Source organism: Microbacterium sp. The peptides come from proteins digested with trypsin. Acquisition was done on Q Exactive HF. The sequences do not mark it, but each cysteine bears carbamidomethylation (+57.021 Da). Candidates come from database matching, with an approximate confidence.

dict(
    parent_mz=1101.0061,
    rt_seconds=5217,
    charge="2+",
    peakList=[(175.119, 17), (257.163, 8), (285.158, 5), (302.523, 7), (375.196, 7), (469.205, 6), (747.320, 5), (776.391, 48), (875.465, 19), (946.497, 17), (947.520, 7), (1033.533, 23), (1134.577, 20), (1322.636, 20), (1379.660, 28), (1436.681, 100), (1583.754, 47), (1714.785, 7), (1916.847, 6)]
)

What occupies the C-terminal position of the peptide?
Arginine, i.e. R.

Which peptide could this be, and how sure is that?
{"GGGLSDMFGGGMTSAVGSSGLAER": "99%"}

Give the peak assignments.
175.119 → y1
375.196 → y3
776.391 → y8
875.465 → y9
946.497 → y10
1033.533 → y11
1134.577 → y12
1322.636 → y14
1379.660 → y15
1436.681 → y16
1583.754 → y17
1714.785 → y18
1916.847 → y20
285.158 → b4
469.205 → b6-H2O
747.320 → b8-H2O
257.163 → a4

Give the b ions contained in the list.
b4.

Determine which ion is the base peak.
The peak at m/z 1436.681 is the ion y16, which here means the last 16 residues (GGGMTSAVGSSGLAER), charge 1+.

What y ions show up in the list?
y1, y3, y8, y9, y10, y11, y12, y14, y15, y16, y17, y18 and y20.

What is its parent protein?
Preprotein translocase subunit SecG (secG, A0ACD4BAS0, Microbacterium maritypicum), residues 30 to 53.